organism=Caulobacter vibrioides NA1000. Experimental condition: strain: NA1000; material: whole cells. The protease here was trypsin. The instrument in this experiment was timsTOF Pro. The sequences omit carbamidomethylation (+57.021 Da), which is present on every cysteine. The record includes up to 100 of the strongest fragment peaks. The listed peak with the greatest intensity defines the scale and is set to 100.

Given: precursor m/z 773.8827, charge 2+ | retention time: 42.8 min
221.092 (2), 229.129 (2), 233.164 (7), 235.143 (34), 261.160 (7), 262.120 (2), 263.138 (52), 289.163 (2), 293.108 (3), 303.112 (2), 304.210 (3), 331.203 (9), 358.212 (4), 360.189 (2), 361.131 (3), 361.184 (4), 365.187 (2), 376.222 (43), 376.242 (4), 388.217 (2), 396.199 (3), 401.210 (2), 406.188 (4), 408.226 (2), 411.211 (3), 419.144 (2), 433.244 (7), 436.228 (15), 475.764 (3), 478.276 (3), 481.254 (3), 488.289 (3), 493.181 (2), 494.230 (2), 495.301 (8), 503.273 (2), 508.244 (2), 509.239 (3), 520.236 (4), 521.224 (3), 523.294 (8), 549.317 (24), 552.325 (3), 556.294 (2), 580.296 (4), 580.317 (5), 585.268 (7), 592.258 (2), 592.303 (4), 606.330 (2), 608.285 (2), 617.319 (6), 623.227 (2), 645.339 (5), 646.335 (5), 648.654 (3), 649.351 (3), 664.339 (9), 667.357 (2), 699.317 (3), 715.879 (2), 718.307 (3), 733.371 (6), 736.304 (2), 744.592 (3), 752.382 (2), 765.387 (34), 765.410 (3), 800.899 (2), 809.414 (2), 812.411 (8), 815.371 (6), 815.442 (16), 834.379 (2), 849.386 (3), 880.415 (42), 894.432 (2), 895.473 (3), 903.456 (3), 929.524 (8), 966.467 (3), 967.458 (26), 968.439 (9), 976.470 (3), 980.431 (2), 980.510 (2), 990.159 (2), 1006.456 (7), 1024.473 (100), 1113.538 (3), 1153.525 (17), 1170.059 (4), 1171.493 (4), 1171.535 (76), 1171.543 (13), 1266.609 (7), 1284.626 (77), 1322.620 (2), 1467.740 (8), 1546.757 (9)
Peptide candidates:
1. YVLFGSDTDLFNR: very high
Monoisotopic mass: 1545.7464 Da
Mass error: +2.9 ppm
Share of listed intensity explained: 70%
Cleavages seen: 10 of 12
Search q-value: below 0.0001
From protein: Aminopeptidase N (pepN, P37893)
Measured neutral mass: 1545.751 Da
Stretches of unproven order: Y1-V2, N12-R13
Identified fragments: y(9) 1024.47; y(11) 1284.63; y(10) 1171.54; b(2) 263.14; b(3) 376.22; y(7) 880.42; y(6) 765.39; a(2) 235.14; y(8) 967.46; y(4) 549.32; y(10)-H2O 1153.53; y(3) 436.23; y(5) 664.34; prec 1546.76; a(4) 495.30; b(4) 523.29; internal LF 261.16; y(11)-H2O 1266.61; y(9)-H2O 1006.46; internal LF-CO 233.16; b(5) 580.32; y(5)-H2O 646.34; b(3)-H2O 358.21; internal SDTD 419.14; y(2) 289.16; b(6) 667.36; internal FN 262.12; b(9)-H2O 980.43